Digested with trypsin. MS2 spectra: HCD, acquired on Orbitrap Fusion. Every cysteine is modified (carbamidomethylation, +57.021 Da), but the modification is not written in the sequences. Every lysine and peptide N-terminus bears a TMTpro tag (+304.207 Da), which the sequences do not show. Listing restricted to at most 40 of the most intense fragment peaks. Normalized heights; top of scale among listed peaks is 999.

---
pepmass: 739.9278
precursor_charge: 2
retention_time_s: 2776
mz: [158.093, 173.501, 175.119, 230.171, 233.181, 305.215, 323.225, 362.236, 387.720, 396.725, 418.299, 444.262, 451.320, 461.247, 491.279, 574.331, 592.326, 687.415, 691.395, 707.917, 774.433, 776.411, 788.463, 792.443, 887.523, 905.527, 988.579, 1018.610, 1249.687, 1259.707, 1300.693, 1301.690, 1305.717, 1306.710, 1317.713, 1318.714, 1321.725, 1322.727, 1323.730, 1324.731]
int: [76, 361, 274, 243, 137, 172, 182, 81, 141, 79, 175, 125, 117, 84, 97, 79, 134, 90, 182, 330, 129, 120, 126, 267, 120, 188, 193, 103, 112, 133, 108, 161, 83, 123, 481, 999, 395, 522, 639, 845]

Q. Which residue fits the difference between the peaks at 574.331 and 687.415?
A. Gap: 113.084 | Match: leucine or isoleucine (L/I) | Residue mass: 113.084

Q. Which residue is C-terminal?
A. R, that is, arginine.

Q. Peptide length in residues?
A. It contains 11 residues.

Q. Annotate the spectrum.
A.
175.119	y1
461.247	y4
574.331	y5
687.415	y6
788.463	y7
988.579	y9
362.236	b1
491.279	b2
592.326	b3
691.395	b4
792.443	b5
905.527	b6
1018.610	b7
158.093	y1-NH3
774.433	b5-H2O
305.215	whole tag

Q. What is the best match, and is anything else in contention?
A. GETVTILAQSR
ID confidence: 0.99

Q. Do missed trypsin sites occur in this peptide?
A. Missed sites: 0.